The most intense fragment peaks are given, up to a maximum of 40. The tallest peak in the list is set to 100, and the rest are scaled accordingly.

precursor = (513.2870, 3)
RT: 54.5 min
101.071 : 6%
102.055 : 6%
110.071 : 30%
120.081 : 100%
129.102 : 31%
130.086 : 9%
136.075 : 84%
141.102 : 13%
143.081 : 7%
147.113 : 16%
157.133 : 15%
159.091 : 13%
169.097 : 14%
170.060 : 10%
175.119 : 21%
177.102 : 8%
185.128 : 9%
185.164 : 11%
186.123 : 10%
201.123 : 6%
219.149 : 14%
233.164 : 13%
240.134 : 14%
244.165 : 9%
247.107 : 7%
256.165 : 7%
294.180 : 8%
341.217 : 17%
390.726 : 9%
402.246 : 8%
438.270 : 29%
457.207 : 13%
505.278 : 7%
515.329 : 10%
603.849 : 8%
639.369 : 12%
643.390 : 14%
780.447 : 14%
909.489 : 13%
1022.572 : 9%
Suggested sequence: YPAALLEHQIQVR 0.99
Molecular formula: C70H112N20O19
Precursor error: -1.4 ppm
Backbone bonds with an ion: 9 of 12
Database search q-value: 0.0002
Source protein: DNA replication licensing factor MCM4 (dpa, Q26454)
Protein positions: 252-264
Species: Drosophila melanogaster
Order taken from the database: Y1-P2, A4-L5, Q11-V12
Fragment assignments: imm Q at 101.071 | imm E at 102.055 | imm H at 110.071 | imm Y at 136.075 | y1 at 175.119 | internal PAA at 240.134 | internal AAL at 256.165 | internal IQV at 341.217 | y6²⁺ at 390.726 | y3 at 402.246 | y4 at 515.329 | y10²⁺ at 603.849 | y11²⁺ at 639.369 | y5 at 643.390 | y6 at 780.447 | y7 at 909.489 | y8 at 1022.572

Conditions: Organism: Drosophila melanogaster. Digest: trypsin. The measurements used Q Exactive as the mass spectrometer and HCD for fragmentation.